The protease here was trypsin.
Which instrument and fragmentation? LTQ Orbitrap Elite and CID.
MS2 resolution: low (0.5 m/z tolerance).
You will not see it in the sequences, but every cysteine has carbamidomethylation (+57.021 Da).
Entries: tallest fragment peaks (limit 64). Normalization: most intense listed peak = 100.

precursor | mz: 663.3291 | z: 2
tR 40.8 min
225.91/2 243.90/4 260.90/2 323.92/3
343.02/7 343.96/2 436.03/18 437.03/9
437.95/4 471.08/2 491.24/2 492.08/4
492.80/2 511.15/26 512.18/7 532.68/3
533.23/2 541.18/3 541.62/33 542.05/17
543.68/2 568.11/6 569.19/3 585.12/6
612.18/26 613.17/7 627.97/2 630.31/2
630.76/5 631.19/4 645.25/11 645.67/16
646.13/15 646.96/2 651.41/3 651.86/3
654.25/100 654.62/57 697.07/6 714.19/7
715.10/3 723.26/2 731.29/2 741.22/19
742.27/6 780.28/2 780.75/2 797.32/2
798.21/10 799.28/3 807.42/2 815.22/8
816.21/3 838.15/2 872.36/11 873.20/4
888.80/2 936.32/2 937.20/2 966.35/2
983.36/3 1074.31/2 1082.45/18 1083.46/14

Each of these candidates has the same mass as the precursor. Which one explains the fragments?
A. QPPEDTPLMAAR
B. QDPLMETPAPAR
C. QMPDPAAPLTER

Chosen: B (QDPLMETPAPAR). Tally of matched b and y ions: 2 for A, 14 for B and 2 for C.

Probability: 0.99
Explained peaks: 343.02 is y3, 511.15 is y5, 612.18 is y6, 741.22 is y7, 872.36 is y8, 1082.45 is y10, 541.62 is y10²⁺, 243.90 is b2, 585.12 is b5, 714.19 is b6, 815.22 is b7, 983.36 is b9, 723.26 is y7-H2O, 225.91 is b2-H2O, 323.92 is b3-NH3, 436.03 is b4-H2O, 568.11 is b5-NH3, 697.07 is b6-NH3, 797.32 is b7-H2O, 798.21 is b7-NH3, 654.25 is parent-H2O²⁺, 512.18 is y5 13C, 569.19 is b5-NH3 13C, 613.17 is y6 13C, 715.10 is b6 13C, 742.27 is y7 13C, 799.28 is b7-NH3 13C, 816.21 is b7 13C, 873.20 is y8 13C, 1083.46 is y10 13C